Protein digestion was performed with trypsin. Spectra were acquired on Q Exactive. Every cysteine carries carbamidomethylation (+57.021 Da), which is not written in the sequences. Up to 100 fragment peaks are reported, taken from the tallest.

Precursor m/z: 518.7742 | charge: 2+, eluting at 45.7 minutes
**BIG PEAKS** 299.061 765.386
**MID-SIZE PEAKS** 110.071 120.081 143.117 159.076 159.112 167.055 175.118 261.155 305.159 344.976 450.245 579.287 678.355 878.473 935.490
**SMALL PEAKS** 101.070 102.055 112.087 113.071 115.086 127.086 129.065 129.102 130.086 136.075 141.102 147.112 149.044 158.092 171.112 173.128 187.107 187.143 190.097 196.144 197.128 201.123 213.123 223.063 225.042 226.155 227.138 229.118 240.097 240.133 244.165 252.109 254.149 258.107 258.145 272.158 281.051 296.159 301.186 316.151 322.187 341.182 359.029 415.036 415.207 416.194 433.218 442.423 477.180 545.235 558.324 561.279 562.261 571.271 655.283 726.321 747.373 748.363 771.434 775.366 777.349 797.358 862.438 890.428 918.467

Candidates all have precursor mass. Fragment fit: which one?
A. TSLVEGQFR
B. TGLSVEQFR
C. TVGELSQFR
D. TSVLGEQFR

The peptide is TGLSVEQFR (B). For the b and y ions, the match counts are 5 for A, 10 for B, 7 for C and 6 for D.

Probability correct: 99%
Matched peaks:
- 175.118: y1
- 322.187: y2
- 450.245: y3
- 579.287: y4
- 678.355: y5
- 765.386: y6
- 878.473: y7
- 935.490: y8
- 159.076: b2
- 272.158: b3
- 158.092: y1-NH3
- 305.159: y2-NH3
- 433.218: y3-NH3
- 561.279: y4-H2O
- 562.261: y4-NH3
- 747.373: y6-H2O
- 748.363: y6-NH3
- 918.467: y8-NH3
- 254.149: b3-H2O
- 341.182: b4-H2O
- 244.165: a3
- 143.117: internal GL-CO
- 159.112: internal SV-CO
- 171.112: internal GL
- 173.128: internal LS-CO
- 187.107: internal SV
- 201.123: internal LS
- 229.118: internal VE
- 240.097: internal EQ-H2O
- 240.133: internal GLS-H2O
- 258.107: internal EQ
- 258.145: internal GLS
- 316.151: internal SVE
- 101.070: imm(Q)
- 102.055: imm(E)
- 112.087: imm(R-NH3)
- 120.081: imm(F)